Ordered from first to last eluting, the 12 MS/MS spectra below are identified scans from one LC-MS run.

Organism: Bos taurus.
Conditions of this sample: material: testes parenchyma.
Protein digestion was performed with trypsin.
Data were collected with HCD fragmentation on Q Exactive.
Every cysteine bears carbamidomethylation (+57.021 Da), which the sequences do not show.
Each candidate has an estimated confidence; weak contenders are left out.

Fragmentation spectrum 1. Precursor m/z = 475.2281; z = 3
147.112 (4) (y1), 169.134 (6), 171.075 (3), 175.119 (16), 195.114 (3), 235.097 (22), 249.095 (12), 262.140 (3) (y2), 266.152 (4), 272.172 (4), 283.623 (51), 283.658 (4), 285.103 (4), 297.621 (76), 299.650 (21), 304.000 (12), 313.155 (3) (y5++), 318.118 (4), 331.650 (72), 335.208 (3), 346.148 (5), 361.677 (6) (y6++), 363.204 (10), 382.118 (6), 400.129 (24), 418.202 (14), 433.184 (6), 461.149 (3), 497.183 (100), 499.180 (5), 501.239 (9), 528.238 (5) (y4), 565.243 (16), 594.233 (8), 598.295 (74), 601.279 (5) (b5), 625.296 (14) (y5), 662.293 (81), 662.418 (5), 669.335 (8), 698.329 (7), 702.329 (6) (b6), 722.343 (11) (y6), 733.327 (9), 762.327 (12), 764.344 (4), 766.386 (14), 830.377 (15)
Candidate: KLDEDTPPHEDK
Confidence: very likely
Formula: C60H94N16O24 | Calculated monoisotopic mass: 1422.6627 Da | From protein: Kinesin light chain (KLC2, A0AAA9S260) | Protein's organism: Bos taurus

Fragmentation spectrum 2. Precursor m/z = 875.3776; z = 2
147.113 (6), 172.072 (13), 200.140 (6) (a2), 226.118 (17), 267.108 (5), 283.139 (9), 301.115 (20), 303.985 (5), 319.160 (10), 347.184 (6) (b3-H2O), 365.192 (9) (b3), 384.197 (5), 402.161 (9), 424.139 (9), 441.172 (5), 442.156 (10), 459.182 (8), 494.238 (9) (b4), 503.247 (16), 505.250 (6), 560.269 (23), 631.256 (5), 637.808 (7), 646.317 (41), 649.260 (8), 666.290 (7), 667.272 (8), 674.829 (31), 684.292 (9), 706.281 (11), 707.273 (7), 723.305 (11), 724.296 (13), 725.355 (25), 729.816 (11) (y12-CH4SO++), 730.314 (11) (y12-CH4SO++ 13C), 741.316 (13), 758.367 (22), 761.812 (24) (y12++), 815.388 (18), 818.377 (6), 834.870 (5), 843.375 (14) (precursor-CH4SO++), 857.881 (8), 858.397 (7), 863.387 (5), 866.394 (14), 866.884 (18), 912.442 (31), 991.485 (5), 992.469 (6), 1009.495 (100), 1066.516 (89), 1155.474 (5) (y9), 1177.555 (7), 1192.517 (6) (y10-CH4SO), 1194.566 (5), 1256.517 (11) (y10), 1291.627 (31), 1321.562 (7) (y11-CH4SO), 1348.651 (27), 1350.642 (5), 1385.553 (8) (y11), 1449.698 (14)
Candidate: NIHETCM[Oxidation]SQTGWNR
Confidence: very likely
Formula: C70H108N24O25S2 | Calculated monoisotopic mass: 1748.7359 Da
Likely also present: NGETGPQGPPGPTGPSGDK, 2+, precursor 875.41. Ions: y1 147.113, b2 172.072, b3 301.115, y3 319.160, b4 402.161, b5 459.182, y5 503.247, y6 560.269, b7 684.292, b8 741.316, y8 758.367, y9 815.388, y10 912.442, y11 1009.495, y12 1066.516, y14 1291.627, y15 1348.651, y16 1449.698

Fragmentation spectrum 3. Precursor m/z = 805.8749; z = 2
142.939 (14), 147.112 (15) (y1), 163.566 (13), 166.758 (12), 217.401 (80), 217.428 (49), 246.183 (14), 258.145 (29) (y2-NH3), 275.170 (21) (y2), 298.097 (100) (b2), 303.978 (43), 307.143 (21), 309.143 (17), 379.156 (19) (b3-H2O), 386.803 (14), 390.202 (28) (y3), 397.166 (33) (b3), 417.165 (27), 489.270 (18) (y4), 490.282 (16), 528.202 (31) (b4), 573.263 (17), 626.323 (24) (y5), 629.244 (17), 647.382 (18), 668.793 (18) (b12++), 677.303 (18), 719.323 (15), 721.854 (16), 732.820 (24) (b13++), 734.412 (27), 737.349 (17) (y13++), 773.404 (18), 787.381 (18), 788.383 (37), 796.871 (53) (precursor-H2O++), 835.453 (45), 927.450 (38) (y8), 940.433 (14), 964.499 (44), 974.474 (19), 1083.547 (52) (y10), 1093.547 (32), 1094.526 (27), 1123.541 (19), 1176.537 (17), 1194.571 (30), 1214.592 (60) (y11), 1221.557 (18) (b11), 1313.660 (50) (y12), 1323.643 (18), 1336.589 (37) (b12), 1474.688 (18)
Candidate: HCVMGVTEAHVDQK
Confidence: near certain
Formula: C66H107N21O22S2 | Calculated monoisotopic mass: 1609.7341 Da
Likely also present: TGEETEETSSSNLVK, 2+, precursor 805.87. Ions: y2 246.183, b4 417.165, y7 734.412, y8 835.453, y9 964.499, y10 1093.547

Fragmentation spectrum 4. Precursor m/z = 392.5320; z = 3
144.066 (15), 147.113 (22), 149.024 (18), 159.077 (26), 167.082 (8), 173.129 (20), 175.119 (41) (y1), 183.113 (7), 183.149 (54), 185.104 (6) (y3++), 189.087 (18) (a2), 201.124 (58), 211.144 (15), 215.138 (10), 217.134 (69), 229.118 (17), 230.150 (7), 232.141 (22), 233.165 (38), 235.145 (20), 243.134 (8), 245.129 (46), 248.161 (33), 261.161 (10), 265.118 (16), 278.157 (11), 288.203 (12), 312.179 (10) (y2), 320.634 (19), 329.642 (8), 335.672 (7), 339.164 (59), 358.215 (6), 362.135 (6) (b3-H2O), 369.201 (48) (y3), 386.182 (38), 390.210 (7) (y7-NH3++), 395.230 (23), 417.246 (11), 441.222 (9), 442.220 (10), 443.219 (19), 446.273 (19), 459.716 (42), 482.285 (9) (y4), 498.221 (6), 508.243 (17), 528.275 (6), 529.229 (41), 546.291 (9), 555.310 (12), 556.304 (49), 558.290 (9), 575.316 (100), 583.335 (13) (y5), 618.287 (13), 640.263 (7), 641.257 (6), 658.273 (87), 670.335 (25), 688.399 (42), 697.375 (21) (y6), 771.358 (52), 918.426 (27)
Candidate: DTYVNTIGHR
Confidence: very likely
Formula: C50H78N16O17 | Calculated monoisotopic mass: 1174.5731 Da

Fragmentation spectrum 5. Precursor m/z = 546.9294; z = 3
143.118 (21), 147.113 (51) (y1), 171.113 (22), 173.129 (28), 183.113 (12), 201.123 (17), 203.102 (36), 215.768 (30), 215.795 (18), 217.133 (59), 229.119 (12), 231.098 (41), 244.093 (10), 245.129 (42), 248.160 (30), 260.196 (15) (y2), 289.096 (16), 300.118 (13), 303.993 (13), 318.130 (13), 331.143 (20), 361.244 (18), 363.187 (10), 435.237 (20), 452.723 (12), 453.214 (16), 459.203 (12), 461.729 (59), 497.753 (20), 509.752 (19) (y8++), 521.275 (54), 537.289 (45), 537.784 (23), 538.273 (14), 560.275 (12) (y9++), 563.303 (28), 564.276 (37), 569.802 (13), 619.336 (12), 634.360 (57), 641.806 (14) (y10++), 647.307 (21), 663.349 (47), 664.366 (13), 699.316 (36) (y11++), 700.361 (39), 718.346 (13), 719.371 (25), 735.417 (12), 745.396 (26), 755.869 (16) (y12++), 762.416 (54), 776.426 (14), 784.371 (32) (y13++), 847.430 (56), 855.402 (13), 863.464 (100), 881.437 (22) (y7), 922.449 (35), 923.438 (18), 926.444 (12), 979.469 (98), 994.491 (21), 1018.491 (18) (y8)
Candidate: AGLDYTHSYQNEIK
Confidence: very likely
Formula: C72H107N19O25 | Calculated monoisotopic mass: 1637.7686 Da | From protein: Nesprin-2 (SYNE2, F1MF78) | Protein's organism: Bos taurus
Likely also present: LGCQICLTK, 2+, precursor 546.78. Ions: b2 171.113, y2 248.160, b3 331.143, y3 361.244, b4 459.203, y4 521.275, y5 634.360, y6 762.416, y7 922.449, y8 979.469

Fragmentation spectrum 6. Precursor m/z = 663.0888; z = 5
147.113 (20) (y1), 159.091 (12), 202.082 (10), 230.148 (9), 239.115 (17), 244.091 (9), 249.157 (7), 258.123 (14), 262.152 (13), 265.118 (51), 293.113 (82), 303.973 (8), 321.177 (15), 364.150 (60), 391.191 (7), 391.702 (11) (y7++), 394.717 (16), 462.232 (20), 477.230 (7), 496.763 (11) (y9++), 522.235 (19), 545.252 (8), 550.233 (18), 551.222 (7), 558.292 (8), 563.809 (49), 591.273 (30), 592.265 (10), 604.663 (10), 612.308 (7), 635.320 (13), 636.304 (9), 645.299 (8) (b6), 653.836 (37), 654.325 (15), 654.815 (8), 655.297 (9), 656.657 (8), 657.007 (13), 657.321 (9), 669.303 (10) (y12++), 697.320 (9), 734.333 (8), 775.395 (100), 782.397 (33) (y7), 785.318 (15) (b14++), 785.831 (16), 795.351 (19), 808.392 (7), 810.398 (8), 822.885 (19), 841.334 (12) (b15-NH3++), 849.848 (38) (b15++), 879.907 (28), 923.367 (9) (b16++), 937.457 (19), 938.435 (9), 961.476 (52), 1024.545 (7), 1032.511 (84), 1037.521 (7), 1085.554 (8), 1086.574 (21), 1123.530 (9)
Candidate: GPPQQHGHHSEFDDEFEDDDPLPAIGHCK
Confidence: very likely
Formula: C142H199N41O50S | Calculated monoisotopic mass: 3310.4010 Da | From protein: Formin-binding protein 1-like (FNBP1L, A0A3Q1MAC0) | Protein's organism: Bos taurus

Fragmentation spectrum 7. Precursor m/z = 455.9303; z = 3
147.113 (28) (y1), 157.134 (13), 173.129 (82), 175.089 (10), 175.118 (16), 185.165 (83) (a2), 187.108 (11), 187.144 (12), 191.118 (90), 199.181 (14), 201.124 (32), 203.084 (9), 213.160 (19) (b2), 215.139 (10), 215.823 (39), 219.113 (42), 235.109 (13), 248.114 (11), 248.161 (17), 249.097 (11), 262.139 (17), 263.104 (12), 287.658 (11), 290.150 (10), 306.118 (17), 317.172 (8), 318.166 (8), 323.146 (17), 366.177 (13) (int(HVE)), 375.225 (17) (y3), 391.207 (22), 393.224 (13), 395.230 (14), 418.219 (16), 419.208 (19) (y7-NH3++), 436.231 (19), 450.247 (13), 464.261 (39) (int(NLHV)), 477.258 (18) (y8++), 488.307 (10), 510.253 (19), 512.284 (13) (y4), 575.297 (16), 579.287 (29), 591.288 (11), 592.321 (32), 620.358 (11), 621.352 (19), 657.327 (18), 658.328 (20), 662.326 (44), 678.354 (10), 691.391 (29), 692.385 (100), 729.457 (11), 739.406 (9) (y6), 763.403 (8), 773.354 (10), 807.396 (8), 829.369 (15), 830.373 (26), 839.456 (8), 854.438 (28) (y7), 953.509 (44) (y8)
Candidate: LVSIVDNLHVEK
Confidence: near certain
Formula: C61H104N16O19 | Calculated monoisotopic mass: 1364.7664 Da | From protein: MYB binding protein 1a (MYBBP1A, E1BKX3) | Protein's organism: Bos taurus
Likely also present: QHGIVGDFDFTK, 3+, precursor 455.23. Ions: y2 248.161, b3 323.146, y3 395.230, b4 436.231, y4 510.253, b6 592.321, y5 657.327, y7 829.369

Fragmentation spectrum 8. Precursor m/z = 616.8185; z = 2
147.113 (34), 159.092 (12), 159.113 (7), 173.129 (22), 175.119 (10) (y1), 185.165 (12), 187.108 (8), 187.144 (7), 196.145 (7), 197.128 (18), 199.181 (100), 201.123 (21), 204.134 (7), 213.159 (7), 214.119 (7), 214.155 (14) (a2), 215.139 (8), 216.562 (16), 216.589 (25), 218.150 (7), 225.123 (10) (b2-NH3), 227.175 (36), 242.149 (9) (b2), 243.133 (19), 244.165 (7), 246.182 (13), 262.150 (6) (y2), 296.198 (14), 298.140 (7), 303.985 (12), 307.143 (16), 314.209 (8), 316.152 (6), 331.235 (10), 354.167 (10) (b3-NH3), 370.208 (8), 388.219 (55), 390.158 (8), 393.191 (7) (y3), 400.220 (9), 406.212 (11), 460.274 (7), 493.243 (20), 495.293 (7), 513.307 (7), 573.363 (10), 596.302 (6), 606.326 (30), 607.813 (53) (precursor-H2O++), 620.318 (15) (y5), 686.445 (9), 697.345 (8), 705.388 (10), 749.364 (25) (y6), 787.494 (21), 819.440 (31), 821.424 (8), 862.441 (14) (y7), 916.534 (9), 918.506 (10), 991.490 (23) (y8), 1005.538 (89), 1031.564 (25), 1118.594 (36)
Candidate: QLELENLMSR
Confidence: near certain
Formula: C51H89N15O18S | Calculated monoisotopic mass: 1231.6231 Da | From protein: Tyrosine-protein phosphatase non-receptor type (PTPN1, A0AAA9TFV5) | Protein's organism: Bos taurus
Likely also present: LSDETLLEIAK, 2+, precursor 616.34. Ions: y1 147.113, b2 201.123, y2 218.150, b3 316.152, y3 331.235, y4 460.274, y5 573.363, y6 686.445, y7 787.494, y8 916.534, y9 1031.564, y10 1118.594

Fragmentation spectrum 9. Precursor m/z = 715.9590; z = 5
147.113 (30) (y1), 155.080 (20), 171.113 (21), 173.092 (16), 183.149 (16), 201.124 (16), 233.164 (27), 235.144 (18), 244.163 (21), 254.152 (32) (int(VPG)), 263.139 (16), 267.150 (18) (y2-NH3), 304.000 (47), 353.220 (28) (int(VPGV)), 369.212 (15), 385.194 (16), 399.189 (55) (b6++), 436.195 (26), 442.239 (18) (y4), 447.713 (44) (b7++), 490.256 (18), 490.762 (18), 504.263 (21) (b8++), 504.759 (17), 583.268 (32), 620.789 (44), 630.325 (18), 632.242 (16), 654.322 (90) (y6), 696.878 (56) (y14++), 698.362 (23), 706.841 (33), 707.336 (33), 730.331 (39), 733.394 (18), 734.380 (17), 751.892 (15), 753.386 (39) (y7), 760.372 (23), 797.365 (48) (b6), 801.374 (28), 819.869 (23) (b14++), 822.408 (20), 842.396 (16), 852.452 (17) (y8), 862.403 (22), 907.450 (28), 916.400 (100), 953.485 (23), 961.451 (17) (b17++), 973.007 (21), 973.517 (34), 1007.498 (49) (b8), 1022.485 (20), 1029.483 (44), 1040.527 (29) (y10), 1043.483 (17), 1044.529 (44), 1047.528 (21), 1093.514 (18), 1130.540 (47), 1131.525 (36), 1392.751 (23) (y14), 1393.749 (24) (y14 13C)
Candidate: RPHDYQPLPGM[Oxidation]SENPSVYVPGVVSTVVPDSAHK
Confidence: very likely
Formula: C158H243N43O50S | Calculated monoisotopic mass: 3574.7515 Da | From protein: Splicing factor U2AF subunit (U2AF2, Q24JZ8) | Protein's organism: Bos taurus

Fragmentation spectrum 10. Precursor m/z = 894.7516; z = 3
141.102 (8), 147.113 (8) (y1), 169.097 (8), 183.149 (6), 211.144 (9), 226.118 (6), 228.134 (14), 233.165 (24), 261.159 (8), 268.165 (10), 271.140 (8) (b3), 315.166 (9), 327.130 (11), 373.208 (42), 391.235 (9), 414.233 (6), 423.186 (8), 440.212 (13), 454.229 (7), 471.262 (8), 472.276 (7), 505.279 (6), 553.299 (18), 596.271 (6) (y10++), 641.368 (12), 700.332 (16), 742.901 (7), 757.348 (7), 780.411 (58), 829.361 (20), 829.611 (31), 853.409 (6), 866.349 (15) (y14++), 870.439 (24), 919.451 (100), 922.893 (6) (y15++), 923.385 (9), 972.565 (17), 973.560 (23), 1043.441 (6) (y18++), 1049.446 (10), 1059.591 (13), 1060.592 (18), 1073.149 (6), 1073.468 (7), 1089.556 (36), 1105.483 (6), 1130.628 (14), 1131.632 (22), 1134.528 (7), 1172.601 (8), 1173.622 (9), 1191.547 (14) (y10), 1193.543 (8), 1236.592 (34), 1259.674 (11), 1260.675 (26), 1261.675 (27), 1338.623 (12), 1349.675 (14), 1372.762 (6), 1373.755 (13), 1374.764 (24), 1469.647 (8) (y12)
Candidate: NGVNVISGPIFDYDYDGLHDTQDK
Confidence: very likely
Formula: C118H172N30O42 | Calculated monoisotopic mass: 2681.2245 Da | From protein: Autotaxin (ENPP2, A1A4K5) | Protein's organism: Bos taurus

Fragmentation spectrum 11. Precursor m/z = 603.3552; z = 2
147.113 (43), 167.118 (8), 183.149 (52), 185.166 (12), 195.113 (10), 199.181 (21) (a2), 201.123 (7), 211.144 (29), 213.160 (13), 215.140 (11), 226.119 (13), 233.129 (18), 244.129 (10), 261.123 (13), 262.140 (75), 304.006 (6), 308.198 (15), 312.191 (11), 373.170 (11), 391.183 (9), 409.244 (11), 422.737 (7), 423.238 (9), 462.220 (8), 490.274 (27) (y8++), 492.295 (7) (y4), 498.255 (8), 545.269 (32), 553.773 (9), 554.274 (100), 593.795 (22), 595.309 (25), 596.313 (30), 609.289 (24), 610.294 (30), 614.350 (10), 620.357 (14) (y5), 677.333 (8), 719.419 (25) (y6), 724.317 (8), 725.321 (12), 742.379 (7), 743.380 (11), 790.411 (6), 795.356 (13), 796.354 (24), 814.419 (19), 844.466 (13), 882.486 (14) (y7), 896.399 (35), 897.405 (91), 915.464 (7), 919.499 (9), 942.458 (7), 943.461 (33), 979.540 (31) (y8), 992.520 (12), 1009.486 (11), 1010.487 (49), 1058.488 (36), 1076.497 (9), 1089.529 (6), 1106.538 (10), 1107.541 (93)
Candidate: LIPYVQVFAR
Confidence: very likely
Formula: C59H92N14O13 | Calculated monoisotopic mass: 1204.6968 Da | From protein: Endoplasmic reticulum transmembrane helix translocase (ATP13A1, F1MYA8) | Protein's organism: Bos taurus

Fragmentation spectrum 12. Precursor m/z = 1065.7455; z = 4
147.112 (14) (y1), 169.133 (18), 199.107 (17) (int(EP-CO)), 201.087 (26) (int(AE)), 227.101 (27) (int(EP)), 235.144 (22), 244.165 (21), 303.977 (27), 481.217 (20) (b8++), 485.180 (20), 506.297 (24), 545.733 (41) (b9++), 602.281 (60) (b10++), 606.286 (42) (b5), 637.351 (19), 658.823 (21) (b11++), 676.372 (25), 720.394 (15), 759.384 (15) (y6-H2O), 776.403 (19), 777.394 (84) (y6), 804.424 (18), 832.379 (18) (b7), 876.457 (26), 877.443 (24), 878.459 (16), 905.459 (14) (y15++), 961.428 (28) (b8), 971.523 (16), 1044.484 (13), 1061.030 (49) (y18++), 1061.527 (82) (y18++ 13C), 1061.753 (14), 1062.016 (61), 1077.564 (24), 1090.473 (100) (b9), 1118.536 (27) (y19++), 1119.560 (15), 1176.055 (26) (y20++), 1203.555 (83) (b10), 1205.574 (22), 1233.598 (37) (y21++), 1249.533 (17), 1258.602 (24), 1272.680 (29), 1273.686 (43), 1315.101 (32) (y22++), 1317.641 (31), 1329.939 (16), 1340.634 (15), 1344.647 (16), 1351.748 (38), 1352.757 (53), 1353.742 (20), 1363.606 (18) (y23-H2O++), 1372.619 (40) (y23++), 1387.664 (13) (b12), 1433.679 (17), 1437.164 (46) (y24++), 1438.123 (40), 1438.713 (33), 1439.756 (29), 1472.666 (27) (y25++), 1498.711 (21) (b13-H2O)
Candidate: HLEPEPEEEIIAEDYDDDPVDYEATRLEGLPPSWYK
Confidence: very likely
Formula: C191H275N43O68 | Calculated monoisotopic mass: 4258.9383 Da | From protein: Polyglutamine-binding protein 1 (PQBP1, Q2HJC9) | Protein's organism: Bos taurus